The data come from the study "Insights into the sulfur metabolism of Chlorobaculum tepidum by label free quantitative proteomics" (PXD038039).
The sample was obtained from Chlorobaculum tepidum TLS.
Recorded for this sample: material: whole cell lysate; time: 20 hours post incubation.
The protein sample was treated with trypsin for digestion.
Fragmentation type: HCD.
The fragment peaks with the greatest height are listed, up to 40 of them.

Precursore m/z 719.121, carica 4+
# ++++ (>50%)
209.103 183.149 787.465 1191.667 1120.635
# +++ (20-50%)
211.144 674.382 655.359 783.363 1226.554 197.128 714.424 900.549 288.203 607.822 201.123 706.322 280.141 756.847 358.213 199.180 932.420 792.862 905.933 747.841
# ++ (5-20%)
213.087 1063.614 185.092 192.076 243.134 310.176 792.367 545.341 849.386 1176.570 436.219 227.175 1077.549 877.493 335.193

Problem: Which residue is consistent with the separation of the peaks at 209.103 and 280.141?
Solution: Between the peaks lies a gap of 71.038, matching alanine (A), for which the residue mass is 71.037.

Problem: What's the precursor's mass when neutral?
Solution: 2872.455 Da, i.e. (m/z − 1.00728) × 4.

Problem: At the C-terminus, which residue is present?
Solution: It is arginine (R).

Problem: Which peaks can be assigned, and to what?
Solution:
199.180,int(LI-CO)
209.103,b2
227.175,int(LI)
243.134,int(IE)
280.141,b3
288.203,y2
545.341,y4
674.382,y5
706.322,b13++
747.841,b14-H2O++
756.847,b14++
783.363,b15-H2O++
787.465,y6
792.367,b15++
792.862,b15++ 13C
900.549,y7
905.933,b18++
1063.614,y8
1120.635,y9
1191.667,y10

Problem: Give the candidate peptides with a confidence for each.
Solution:
#1 AHASTEGITHFMQTAVAGYLIEKELR, 0.99

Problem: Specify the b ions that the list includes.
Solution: b2, b3, b13, b14, b15 and b18.